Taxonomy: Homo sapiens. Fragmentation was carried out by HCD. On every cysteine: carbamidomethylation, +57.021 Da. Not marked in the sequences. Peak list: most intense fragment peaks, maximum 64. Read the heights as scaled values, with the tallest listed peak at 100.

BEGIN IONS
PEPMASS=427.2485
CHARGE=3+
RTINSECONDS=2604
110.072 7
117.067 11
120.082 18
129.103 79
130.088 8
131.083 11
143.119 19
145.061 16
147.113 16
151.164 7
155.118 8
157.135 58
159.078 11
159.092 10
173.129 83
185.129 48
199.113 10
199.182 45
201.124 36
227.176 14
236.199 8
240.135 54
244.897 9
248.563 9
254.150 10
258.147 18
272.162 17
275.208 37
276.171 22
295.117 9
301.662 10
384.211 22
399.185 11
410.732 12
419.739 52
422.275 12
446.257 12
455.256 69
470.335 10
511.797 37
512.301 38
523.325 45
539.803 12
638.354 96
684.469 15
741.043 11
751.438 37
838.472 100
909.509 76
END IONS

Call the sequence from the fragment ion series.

The precursor appears at m/z 427.2485 with charge 3+; its neutral mass is 1278.724 Da.

y ions in order from the C-terminus, measured from water plus a proton (19.018):
y1 147.113: +128.095 = K
y2 275.208: +128.095 = K
y3 422.275: +147.067 = F
y4 523.325: +101.050 = T
y5 638.354: +115.029 = D
y6 751.438: +113.084 = L/I
y7 838.472: +87.034 = S
y8 909.509: +71.037 = A
Subtracting the last y ion from MH+: 370.22 = an unresolved gap

b series, reading in from the N-terminus, initial value a proton (1.007):
b2 145.061: +144.054 = tentatively G + S, order unknown
b3 258.147: +113.086 = L/I

From b 258.147, y 909.509 and the neutral mass: 113.08 = L/I

That gives <gap 144.054>LLASLDTFKK; these steps do not settle the rest. I and L are not distinguished.

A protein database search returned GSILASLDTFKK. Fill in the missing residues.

- GS: calculated 144.053, observed 144.054
Its calculated mass is 1278.718 Da, and the precursor gives 1278.724.

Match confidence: secure
Peak labels: 117.067: a2; 120.082: imm(F); 129.103: y1-H2O; 130.088: y1-NH3; 131.083: AS-CO internal; 145.061: b2; 147.113: y1; 157.135: LA-CO internal; 159.078: AS internal; 173.129: SI-CO internal; 185.129: LA internal; 199.182: IL-CO internal; 201.124: SI internal; 227.176: IL internal; 240.135: b3-H2O; 254.150: LAS-H2O internal; 258.147: b3; 272.162: LAS internal; 275.208: y2; 276.171: FK internal; 410.732: y7-H2O²⁺; 419.739: y7²⁺; 422.275: y3; 446.257: y8-H2O²⁺; 455.256: y8²⁺; 511.797: y9²⁺; 512.301: y9²⁺+i; 523.325: y4; 638.354: y5; 751.438: y6; 838.472: y7; 909.509: y8